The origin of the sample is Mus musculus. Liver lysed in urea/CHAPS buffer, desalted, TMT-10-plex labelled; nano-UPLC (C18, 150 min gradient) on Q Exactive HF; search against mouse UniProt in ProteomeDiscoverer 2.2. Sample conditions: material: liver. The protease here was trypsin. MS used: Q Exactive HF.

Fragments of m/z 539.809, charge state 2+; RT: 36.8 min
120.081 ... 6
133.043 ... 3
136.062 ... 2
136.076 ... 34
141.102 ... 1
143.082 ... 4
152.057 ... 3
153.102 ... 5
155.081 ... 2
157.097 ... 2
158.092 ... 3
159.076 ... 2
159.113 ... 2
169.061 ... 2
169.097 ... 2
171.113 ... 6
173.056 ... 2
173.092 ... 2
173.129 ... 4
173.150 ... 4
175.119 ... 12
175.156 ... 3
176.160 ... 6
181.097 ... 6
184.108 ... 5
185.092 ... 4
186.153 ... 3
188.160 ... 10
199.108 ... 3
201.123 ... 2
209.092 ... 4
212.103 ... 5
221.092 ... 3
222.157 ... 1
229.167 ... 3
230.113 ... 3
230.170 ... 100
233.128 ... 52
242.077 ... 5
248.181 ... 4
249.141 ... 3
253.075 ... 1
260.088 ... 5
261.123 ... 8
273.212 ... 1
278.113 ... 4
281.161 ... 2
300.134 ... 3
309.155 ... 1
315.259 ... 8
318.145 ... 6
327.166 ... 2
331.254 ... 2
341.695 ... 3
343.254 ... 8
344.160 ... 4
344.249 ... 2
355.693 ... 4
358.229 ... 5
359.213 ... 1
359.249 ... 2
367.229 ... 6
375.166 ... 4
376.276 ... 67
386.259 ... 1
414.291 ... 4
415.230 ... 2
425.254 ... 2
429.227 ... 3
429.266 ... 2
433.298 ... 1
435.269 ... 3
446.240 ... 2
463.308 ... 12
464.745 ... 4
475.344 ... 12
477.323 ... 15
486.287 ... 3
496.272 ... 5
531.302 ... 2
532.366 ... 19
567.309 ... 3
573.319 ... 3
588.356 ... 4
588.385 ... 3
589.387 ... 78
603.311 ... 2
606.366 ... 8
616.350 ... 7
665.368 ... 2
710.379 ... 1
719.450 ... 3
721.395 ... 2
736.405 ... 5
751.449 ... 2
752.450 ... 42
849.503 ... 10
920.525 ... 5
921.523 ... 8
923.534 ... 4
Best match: GATPYGGVK[TMT6plex] (prob. 0.99)
Molecular formula: C46[13C]4H80N11[15N]O14
Calculated mass: 1077.6021 Da
Backbone bonds with an ion: 6 of 8
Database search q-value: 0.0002
Observed mass: 1077.603 Da
Ion assignments:
mz,ion
230.17,tag ion
589.39,y4
376.28,y1
752.45,y5
136.08,Imm-Y
532.37,y3
475.34,y2
849.50,y6
318.15,internal PYG
212.10,b3-H2O
375.17,internal PYGG
278.11,internal YGG
230.11,b3
327.17,b4
425.25,y6 2+
359.25,y1-NH3
309.16,b4-H2O